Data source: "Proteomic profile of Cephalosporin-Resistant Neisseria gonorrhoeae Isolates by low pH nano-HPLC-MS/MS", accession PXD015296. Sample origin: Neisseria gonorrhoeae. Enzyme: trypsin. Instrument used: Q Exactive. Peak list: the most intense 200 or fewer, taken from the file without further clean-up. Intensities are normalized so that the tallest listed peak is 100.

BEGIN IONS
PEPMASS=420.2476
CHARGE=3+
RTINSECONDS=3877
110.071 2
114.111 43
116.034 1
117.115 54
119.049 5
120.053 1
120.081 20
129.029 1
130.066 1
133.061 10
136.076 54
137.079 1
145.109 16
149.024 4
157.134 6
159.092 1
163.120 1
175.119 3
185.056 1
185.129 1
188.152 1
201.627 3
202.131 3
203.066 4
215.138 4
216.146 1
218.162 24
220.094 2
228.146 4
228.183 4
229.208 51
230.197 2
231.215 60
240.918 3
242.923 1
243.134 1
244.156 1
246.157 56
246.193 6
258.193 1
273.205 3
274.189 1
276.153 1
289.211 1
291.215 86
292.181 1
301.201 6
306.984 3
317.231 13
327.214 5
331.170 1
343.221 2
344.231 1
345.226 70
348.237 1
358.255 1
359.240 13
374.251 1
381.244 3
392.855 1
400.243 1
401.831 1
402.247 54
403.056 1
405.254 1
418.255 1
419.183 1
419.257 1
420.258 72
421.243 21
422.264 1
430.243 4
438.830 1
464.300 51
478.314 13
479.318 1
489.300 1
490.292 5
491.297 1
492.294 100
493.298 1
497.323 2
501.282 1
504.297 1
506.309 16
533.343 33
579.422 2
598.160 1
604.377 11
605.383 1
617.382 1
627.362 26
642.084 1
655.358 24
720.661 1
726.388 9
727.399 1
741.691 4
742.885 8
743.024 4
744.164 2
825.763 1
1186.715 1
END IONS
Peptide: (+144.10)-TVFYALEK(+144.10)
Conf.: confident, 99%
Formula: C55[13C]6H95N11[15N]2O15
Theoretical neutral mass: 1257.7213 Da
Explained intensity: 67%
Cleavages seen: 6 of 7
Source protein: Large ribosomal subunit protein bL25 (rplY, Q5F9F4)
Peak identities: y1+ +K(+144.10) at 291.215, y3+ +LE at 533.343, y4+ +A at 604.377, b1+ +(+144.10)-T at 246.157, b2+ +V at 345.226, b3+ +F at 492.294, b4+ +Y at 655.358, b5+ +A at 726.388, y1-H2O+ at 273.205, y1-NH3+ at 274.189, y2-H2O+ at 402.247, y2-H2O++ at 201.627, b2-H2O+ at 327.214, a1+ at 218.162, a2+ at 317.231, a3+ at 464.300, a4+ at 627.362, internal-AL-CO at 157.134, internal-AL at 185.129, internal-LE-CO at 215.138, internal-LE at 243.134, imm. F at 120.081, imm. Y at 136.076, cleaved tag at 145.109, tag reporter at 114.111, tag reporter at 117.115, imm. Y isotope at 137.079, b3+ isotope at 493.298, y4+ isotope at 605.383